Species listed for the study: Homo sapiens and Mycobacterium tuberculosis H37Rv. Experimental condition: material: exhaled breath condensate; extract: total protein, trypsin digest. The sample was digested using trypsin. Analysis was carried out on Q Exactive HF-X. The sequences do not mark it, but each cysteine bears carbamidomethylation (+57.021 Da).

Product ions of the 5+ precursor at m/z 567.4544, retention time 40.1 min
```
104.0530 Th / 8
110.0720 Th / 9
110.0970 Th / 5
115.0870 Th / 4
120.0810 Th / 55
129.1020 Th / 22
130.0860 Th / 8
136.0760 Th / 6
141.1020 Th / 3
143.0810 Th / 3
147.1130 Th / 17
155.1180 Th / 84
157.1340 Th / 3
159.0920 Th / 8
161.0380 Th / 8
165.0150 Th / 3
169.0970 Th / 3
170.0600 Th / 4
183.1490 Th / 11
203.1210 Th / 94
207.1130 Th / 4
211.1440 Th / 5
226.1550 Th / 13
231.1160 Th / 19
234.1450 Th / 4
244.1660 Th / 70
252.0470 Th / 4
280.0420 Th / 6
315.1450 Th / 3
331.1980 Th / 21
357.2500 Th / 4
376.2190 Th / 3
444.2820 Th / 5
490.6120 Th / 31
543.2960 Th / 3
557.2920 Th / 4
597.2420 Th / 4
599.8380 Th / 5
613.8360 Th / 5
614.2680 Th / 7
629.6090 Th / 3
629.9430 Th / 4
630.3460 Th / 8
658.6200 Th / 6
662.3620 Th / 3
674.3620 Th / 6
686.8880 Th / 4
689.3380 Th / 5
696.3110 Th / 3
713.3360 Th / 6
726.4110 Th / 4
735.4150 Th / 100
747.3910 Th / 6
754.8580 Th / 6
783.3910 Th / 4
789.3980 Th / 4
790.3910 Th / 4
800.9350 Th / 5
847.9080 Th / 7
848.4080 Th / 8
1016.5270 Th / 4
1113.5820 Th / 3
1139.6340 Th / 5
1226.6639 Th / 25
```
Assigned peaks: nothing assigned
Likeliest peptide: no confident match
Measured neutral mass: 2832.236 Da